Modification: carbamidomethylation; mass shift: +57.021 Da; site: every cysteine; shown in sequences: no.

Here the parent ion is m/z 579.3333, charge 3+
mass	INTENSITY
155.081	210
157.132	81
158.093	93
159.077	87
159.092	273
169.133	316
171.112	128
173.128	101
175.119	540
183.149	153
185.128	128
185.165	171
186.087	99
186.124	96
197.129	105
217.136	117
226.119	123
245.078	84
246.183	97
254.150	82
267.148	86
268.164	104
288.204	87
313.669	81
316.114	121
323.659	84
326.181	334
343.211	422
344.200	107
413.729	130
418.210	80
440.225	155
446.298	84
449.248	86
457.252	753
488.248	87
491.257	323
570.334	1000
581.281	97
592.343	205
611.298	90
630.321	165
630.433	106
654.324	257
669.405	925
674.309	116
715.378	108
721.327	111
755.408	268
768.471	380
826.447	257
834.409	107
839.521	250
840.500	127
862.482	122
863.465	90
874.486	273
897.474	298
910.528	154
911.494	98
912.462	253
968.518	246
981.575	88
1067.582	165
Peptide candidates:
1) GPLAGPVYAAAVVLNPAR: very strong, 99%
Molecular formula: C80H130N22O21 | Calculated monoisotopic mass: 1734.9781 Da | Cleavages seen: 12 of 17 | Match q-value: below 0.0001 | Protein match: Ribonuclease HII (rnhB, Q1LNE4) | Neutral mass: 1734.978 Da
Peak annotations: y(1) +R at 175.119 | y(3) +PA at 343.211 | y(4) +N at 457.252 | y(5) +L at 570.334 | y(6) +V at 669.405 | y(7) +V at 768.471 | y(8) +A at 839.521 | y(10) +AA at 981.575 | b(2) +GP at 155.081 | b(3) +L at 268.164 | b(7) at 592.343 | b(8) +Y at 755.408 | b(9) +A at 826.447 | b(10) +A at 897.474 | b(11) +A at 968.518 | b(12) +V at 1067.582 | y(1)-NH3 at 158.093 | y(3)-NH3 at 326.181 | y(4)-NH3 at 440.225 | int. LA-CO at 157.132 | int. PV-CO at 169.133 | int. AV at 171.112 | int. LA at 185.128 | int. PV at 197.129 | int. AGP at 226.119 | int. GPV at 254.150

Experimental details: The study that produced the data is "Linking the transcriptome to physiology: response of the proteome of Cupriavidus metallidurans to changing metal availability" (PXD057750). The sample analysed here came from Cupriavidus metallidurans CH34. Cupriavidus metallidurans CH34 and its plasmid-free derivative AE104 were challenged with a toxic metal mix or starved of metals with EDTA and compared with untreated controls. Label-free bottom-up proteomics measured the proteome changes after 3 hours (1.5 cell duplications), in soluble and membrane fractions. Experimental condition: medium: Tris-buffered mineral salt medium with sodium gluconate. Proteins were subjected to digestion with trypsin. How were the spectra acquired? On Orbitrap Exploris 480, using HCD.